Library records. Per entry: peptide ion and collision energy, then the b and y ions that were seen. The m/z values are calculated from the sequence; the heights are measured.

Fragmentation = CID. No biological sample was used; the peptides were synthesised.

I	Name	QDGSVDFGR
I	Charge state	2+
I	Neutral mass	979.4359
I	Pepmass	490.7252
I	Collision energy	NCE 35
           m/e  Intensity [%]     annotation
       175.119              9             y1
       232.140             28             y2
       244.093              9             b2
       247.622              1           y4++
       297.156              4           y5++
       301.114              3             b3
       340.672              4           y6++
       369.182              3           y7++
       379.209            100             y3
       388.146              5             b4
       426.696             14           y8++
       494.236              1             y4
       593.304             46             y5
       602.242             12             b6
       680.336              5             y6
       737.358             34             y7
       806.332              1             b8
       852.385              7             y8

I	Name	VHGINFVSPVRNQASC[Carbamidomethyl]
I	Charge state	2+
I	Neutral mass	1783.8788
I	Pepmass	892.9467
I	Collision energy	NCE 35
           m/e  Intensity [%]     annotation
       266.081              1             y2
       294.156              7             b3
       337.118              1             y3
       407.240              7             b4
       465.176              1             y4
       466.224              1           y8++
       476.256              2           b9++
       509.740              1           y9++
       521.283              8             b5
       525.790              1          b10++
       559.275              1          y10++
       579.219              3             y5
       603.841              1          b11++
       660.862              3          b12++
       668.352             22             b6
       689.830              2          y12++
       724.891             15          b13++
       735.320             18             y6
       746.372              8          y13++
       760.410             46          b14++
       767.420             57             b7
       774.883              5          y14++
       803.926             72          b15++
       834.389             12             y7
       843.412             27          y15++
       854.452             28             b8
       931.441             56             y8
       951.505              4             b9
      1018.473            100             y9
      1050.573             12            b10
      1117.542             36            y10
      1206.674             11            b11
      1264.610             20            y11
      1320.717              4            b12
      1378.653             37            y12
      1448.776              3            b13
      1491.737              5            y13
      1519.813              3            b14
      1548.759             53            y14
      1606.845              1            b15

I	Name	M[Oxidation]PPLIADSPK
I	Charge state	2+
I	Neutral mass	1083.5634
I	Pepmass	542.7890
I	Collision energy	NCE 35
           m/e  Intensity [%]     annotation
       244.166              4             y2
       245.095             16             b2
       331.198             20             y3
       342.148              1             b3
       420.745             98           y8++
       446.225              6             y4
       455.232              7             b4
       469.271             18           y9++
       517.262             25             y5
       568.316              6             b5
       630.346             34             y6
       639.353              2             b6
       743.430             11             y7
       754.380             13             b7
       840.483            100             y8
       841.412             28             b8
       937.535             11             y9
       938.465              4             b9

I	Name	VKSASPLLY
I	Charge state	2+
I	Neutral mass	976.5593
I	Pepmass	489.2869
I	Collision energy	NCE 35
           m/e  Intensity [%]     annotation
       182.081             45             y1
       228.171              7             b2
       237.140              1           b5++
       295.165             32             y2
       315.203              6             b3
       342.208              2           b7++
       386.240             17             b4
       398.750             35           b8++
       408.249              1             y3
       473.272             50             b5
       505.302             61             y4
       570.325              2             b6
       592.334             24             y5
       663.371              1             y6
       683.409             44             b7
       750.403             14             y7
       796.493            100             b8
       878.498              3             y8